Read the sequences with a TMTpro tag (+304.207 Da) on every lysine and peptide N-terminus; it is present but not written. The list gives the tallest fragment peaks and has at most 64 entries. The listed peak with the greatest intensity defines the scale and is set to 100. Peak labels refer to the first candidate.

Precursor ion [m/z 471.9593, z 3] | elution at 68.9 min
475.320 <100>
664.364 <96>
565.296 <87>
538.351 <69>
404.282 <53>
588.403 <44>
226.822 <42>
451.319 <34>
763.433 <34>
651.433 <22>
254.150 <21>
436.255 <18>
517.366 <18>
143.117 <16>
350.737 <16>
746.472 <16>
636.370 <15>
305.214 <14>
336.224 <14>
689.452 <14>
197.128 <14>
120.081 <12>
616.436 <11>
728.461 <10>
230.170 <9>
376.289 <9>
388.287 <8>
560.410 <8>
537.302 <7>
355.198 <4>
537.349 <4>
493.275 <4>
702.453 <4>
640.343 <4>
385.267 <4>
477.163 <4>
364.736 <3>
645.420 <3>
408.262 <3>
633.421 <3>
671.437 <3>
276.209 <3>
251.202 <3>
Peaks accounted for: y1 +K at 451.319, y2 +S at 538.351, y3 +L at 651.433, b1 +M at 436.255, b2 +E at 565.296, b3 +V at 664.364, b4 +V at 763.433, y3-H2O at 633.421, a1 at 408.262, a2 at 537.302, a3 at 636.370, whole tag at 305.214
Likeliest peptide: MEVVLSK
Match confidence: very high, 98%
Modifications: only the fixed ones; Calculated monoisotopic mass: 1412.8558 Da; Explained intensity: 46%; Bond coverage: 6 of 6; Protein match: Uncharacterized protein (Bd2035, Q6MLH5); Measured neutral mass: 1412.856 Da; Order not shown by the fragments: none

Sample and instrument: Taxon: Bdellovibrio bacteriovorus HD100. Sample conditions: strain: HD100 and K-12 MG1655; material: cell pellet; genotype: wild type; medium: Ca/HEPES buffer. Proteolysis was carried out with trypsin. The spectra were recorded on Orbitrap Fusion Lumos.